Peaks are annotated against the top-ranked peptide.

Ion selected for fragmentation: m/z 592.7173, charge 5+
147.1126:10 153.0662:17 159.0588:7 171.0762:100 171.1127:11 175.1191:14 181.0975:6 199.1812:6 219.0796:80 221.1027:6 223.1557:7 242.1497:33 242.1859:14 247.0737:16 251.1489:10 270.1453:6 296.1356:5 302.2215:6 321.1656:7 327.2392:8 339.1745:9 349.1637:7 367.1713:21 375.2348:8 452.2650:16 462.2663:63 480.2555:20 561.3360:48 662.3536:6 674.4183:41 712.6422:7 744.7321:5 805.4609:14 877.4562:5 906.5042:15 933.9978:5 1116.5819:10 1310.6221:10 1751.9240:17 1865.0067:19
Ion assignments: 175.1191 y1 | 242.1497 internal AGL | 270.1453 internal PTA | 296.1356 internal GTH | 339.1745 a4 | 349.1637 b4-H2O | 367.1713 b4 | 375.2348 y3 | 462.2663 y4 | 480.2555 b5 | 561.3360 y5 | 674.4183 y6 | 805.4609 y7 | 906.5042 y8 | 1310.6221 b13-NH3
Best match: AGTHILCIKDM[Oxidation]AGLLKPTACTMLVSSLR, strong
Modifications: oxidation on M11
Calculated monoisotopic mass: 2958.5527 Da
Precursor error: -0.9 ppm
Matched intensity: 44%
Cleavages seen: 9 of 27
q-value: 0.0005
Species: Homo sapiens
Observed mass: 2958.550 Da

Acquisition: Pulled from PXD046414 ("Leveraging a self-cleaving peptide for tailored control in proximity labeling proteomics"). Sample species: Homo sapiens. Sample details: material: cells; extract: streptavidin pull-down of biotinylated proteins. Digestion enzyme: trypsin. The data come from Q Exactive HF. Note that fragments of known charge are reported as if singly charged.